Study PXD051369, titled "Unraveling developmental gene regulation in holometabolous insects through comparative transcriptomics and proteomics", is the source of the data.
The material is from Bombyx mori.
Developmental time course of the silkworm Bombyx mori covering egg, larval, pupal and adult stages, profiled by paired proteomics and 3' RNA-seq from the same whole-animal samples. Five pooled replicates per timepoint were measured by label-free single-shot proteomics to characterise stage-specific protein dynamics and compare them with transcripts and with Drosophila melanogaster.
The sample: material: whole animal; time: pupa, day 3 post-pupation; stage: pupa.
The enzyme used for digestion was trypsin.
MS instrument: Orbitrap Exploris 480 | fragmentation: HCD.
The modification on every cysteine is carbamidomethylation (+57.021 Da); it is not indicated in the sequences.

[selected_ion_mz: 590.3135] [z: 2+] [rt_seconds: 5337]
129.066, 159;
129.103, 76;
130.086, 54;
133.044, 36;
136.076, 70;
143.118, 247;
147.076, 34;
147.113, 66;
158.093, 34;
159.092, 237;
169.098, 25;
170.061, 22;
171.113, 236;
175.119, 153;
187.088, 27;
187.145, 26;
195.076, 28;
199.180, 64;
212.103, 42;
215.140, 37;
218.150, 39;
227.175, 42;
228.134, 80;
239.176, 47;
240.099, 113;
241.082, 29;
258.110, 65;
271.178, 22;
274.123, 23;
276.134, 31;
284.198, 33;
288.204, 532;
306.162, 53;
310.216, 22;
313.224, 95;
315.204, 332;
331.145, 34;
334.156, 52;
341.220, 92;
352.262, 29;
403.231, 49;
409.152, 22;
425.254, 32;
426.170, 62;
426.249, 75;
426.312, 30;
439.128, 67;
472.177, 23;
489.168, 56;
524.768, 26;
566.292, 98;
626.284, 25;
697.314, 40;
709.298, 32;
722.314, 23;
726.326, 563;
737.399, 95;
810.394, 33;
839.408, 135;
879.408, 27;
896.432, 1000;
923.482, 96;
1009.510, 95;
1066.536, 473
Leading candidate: IGIGICYDLR (very strong, 99%)
Mods: only the fixed ones
Precursor error: +0.6 ppm
Explained intensity: 64%
Backbone bonds with an ion: 9 of 9
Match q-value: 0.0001
Species: Bombyx mori
Order not fixed by the main ion series: none
Marked peaks:
* 175.119 = y1+
* 288.204 = y2+
* 403.231 = y3+
* 566.292 = y4+
* 726.326 = y5+
* 839.408 = y6+
* 896.432 = y7+
* 1009.510 = y8+
* 1066.536 = y9+
* 171.113 = b2+
* 284.198 = b3+
* 341.220 = b4+
* 158.093 = y1-NH3+
* 271.178 = y2-NH3+
* 709.298 = y5-NH3+
* 879.408 = y7-NH3+
* 524.768 = y9-H2O++
* 143.118 = a2+
* 313.224 = a4+
* 228.134 = internal-GIG
* 274.123 = internal-IC
* 331.145 = internal-GIC
* 439.128 = internal-CYD
* 133.044 = Imm-C(cam)
* 136.076 = Imm-Y